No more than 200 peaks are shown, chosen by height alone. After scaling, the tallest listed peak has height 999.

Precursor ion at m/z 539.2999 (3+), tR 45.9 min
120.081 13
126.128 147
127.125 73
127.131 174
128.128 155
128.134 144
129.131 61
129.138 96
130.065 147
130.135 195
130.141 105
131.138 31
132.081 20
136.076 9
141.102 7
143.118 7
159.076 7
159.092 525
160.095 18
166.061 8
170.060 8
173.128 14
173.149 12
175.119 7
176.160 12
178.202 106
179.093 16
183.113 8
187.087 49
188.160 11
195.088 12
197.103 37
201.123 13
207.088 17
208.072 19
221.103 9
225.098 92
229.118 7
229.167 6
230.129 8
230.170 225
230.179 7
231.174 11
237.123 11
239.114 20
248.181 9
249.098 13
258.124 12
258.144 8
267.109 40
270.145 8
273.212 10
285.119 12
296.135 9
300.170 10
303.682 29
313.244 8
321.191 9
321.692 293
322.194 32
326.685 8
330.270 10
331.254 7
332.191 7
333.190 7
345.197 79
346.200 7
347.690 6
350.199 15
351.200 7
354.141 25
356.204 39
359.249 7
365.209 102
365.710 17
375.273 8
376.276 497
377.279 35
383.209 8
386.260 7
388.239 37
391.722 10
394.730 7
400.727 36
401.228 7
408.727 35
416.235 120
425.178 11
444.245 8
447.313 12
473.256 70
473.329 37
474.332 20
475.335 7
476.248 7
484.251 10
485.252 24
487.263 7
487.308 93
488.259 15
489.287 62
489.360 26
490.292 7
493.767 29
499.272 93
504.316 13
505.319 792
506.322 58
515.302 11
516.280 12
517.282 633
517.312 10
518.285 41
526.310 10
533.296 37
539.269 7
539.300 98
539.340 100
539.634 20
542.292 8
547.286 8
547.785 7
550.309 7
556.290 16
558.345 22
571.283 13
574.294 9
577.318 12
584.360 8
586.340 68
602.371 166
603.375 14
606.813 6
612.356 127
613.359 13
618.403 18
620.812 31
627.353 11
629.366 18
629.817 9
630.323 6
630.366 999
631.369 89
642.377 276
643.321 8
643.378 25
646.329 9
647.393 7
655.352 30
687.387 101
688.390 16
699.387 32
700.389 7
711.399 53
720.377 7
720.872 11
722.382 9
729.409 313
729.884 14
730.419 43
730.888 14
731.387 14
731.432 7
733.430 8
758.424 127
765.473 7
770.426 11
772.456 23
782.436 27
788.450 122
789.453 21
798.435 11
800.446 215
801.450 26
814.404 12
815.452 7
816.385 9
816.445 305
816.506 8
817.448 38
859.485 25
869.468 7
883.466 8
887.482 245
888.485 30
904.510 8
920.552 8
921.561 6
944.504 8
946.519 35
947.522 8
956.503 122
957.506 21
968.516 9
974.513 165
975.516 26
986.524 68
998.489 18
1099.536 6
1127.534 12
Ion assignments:
mz,ion
376.276,y1 +K(tmt)
505.319,y2 +E
642.377,y3 +H
321.692,y3²⁺
729.409,y4 +S
365.209,y4²⁺
800.446,y5 +A
400.727,y5²⁺
986.524,y6 +W
493.767,y6²⁺
550.309,y7²⁺ +L
345.197,b1 +(tmt)-D
416.235,b2 +A
517.282,b3 +T
630.366,b4 +L
816.445,b5 +W
887.482,b6 +A
974.513,b7 +S
556.290,b8²⁺ +H
620.812,b9²⁺ +E
359.249,y1-NH3
487.308,y2-H2O
711.399,y4-H2O
356.204,y4-H2O²⁺
782.436,y5-H2O
391.722,y5-H2O²⁺
968.516,y6-H2O
485.252,y6-NH3²⁺
499.272,b3-H2O
612.356,b4-H2O
798.435,b5-H2O
869.468,b6-H2O
956.503,b7-H2O
547.286,b8-H2O²⁺
388.239,a2
489.287,a3
602.371,a4
788.450,a5
859.485,a6
946.519,a7
533.296,p-H2O³⁺
539.300,p³⁺
159.076,int AS
197.103,int SH-CO
207.088,int SH-H2O
225.098,int SH
230.129,int WA-CO
239.114,int HE-CO
249.098,int HE-H2O
258.124,int WA
267.109,int HE
296.135,int ASH
300.170,int LW
354.141,int SHE
425.178,int ASHE
159.092,imm. W
230.170,whole tag
126.128,reporter ion
127.125,reporter ion
127.131,reporter ion
128.128,reporter ion
128.134,reporter ion
129.131,reporter ion
129.138,reporter ion
130.135,reporter ion
130.141,reporter ion
131.138,reporter ion
160.095,imm. W isotope
231.174,whole tag isotope
322.194,y3²⁺ isotope
346.200,b1 isotope
365.710,y4²⁺ isotope
377.279,y1 isotope
401.228,y5²⁺ isotope
490.292,a3 isotope
506.322,y2 isotope
518.285,b3 isotope
539.634,p³⁺ isotope
547.785,b8-H2O²⁺ isotope
603.375,a4 isotope
613.359,b4-H2O isotope
631.369,b4 isotope
643.378,y3 isotope
730.419,y4 isotope
789.453,a5 isotope
801.450,y5 isotope
817.448,b5 isotope
888.485,b6 isotope
947.522,a7 isotope
957.506,b7-H2O isotope
975.516,b7 isotope
Putative peptide: (tmt)-DATLWASHEK(tmt), 99%
PTMs: a TMT 6/10/11-plex tag on the N-terminus and a TMT 6/10/11-plex tag on K10 | Chemical formula: C67[13C]8H116N16[15N]2O21 | Precursor mass error: +0.4 ppm | Explained intensity: 83% | Backbone bonds with an ion: 9 of 9 | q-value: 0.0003 | Protein: Serine hydroxymethyltransferase, cytosolic (Shmt1, P50431) | Position in protein: 5-14 | Species: Mus musculus | Residues whose order the peaks leave open: none

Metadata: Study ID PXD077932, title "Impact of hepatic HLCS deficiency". The origin of the sample is Mus musculus. Sample details: run type: fraction series; material: liver; genotype: Hlcs floxed; time: 24 h fasted; tmt mix: eGFP-injected control and iCre-injected Hlcs liver knockout; fraction: 3. The digesting enzyme was trypsin. How were the spectra acquired? On Orbitrap Fusion Lumos, using HCD.